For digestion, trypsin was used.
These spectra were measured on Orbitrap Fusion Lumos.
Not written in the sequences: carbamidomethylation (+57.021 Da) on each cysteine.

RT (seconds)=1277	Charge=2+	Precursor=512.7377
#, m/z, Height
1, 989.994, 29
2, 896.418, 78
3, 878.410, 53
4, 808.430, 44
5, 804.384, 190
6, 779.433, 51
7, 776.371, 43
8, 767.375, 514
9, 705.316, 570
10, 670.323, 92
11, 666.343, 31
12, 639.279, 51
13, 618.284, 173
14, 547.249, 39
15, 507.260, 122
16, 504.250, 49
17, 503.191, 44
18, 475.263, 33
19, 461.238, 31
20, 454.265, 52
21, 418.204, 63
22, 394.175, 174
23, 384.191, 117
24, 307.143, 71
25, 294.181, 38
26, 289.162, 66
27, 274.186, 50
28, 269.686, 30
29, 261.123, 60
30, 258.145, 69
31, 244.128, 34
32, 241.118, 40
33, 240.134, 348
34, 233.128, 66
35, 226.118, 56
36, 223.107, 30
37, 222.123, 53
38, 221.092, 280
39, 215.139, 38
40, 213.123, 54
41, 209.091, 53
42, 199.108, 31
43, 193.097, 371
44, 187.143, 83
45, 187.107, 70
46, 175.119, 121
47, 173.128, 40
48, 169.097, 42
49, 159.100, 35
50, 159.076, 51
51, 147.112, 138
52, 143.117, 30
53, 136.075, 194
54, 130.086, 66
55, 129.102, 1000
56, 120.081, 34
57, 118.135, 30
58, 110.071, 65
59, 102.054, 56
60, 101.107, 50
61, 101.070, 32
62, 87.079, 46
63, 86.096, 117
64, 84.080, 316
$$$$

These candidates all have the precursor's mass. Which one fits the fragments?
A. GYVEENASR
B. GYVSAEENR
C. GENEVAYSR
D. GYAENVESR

Answer: B
Matching the b and y ions to the spectrum gives 4 for A, 8 for B, 1 for C and 3 for D.

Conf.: 99%
Assignments: 102.05 -> imm E, 136.08 -> imm Y, 175.12 -> y1, 193.10 -> a2, 221.09 -> b2, 289.16 -> y2, 418.20 -> y3, 547.25 -> y4, 618.28 -> y5, 705.32 -> y6, 804.38 -> y7
Probably co-isolated: KEPYLSCK [z=2] - 147.11 -> y1, 258.15 -> b2, 307.14 -> y2, 394.18 -> y3, 507.26 -> y4, 670.32 -> y5, 767.38 -> y6, 878.41 -> b7, 896.42 -> y7